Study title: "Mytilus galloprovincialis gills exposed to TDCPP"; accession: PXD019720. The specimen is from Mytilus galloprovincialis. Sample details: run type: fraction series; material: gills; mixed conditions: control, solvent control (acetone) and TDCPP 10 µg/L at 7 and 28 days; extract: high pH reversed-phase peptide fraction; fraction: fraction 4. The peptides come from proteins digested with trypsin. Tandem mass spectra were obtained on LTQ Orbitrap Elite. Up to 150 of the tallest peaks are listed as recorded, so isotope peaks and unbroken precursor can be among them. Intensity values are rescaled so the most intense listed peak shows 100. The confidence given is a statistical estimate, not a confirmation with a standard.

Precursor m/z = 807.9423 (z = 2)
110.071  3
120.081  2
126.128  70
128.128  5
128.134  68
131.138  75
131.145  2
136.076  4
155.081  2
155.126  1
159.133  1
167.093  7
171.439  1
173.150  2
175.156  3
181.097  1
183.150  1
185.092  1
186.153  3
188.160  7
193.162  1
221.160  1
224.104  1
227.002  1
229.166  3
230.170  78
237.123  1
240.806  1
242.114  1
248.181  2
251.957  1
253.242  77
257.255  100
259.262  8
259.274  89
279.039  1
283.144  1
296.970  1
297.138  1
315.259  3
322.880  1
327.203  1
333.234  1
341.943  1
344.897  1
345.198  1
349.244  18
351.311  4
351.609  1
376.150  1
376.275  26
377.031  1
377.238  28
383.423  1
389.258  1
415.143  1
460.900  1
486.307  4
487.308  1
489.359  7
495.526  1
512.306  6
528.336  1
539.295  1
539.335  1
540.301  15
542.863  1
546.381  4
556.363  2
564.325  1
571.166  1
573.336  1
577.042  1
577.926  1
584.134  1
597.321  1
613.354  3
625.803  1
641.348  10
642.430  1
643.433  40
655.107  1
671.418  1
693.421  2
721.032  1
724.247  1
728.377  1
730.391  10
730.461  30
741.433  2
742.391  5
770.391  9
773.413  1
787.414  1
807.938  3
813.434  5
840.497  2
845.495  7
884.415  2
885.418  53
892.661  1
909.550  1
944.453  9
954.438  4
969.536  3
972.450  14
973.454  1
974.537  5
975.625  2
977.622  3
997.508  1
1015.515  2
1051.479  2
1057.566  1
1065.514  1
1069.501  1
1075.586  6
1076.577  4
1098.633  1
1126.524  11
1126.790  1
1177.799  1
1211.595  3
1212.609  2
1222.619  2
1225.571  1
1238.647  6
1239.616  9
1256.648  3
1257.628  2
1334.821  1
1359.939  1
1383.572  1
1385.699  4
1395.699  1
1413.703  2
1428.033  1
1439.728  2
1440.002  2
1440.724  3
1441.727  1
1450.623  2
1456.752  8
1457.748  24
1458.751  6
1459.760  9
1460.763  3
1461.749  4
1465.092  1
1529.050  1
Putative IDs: {"[+229.1629]-FYTEDSPGIK[+229.1629]": "near certain"}
PTMs: a TMT 6/10/11-plex tag on the N-terminus and a TMT 6/10/11-plex tag on K10; Elemental formula: C69[13C]8H117N13[15N]2O22; Theoretical neutral mass: 1613.8707 Da; Share of listed intensity explained: 56%; Cleavages seen: 9 of 9; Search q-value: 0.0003; Precursor neutral mass: 1613.870 Da
Peak labels:
y1 376.275
y2 489.359
y3 546.381
y4 643.433
y5 730.461
y6 845.495
y7 974.537
y8 1075.586
y9 1238.647
b1 377.238
b2 540.301
b3 641.348
b4 770.391
b5 885.418
b6 972.450
b7 1069.501
b8 1126.524
b9 1239.616
y8-H2O 1057.566
b6-H2O 954.438
a1 349.244
a2 512.306
a3 613.354
a4 742.391
a6 944.453
parent^2 807.938
int SPG-H2O 224.104
int SPG 242.114
imm F 120.081
imm Y 136.076
whole tag 230.170
reporter 126.128
reporter 128.128
reporter 128.134
reporter 131.138
reporter 131.145
b6 isotope 973.454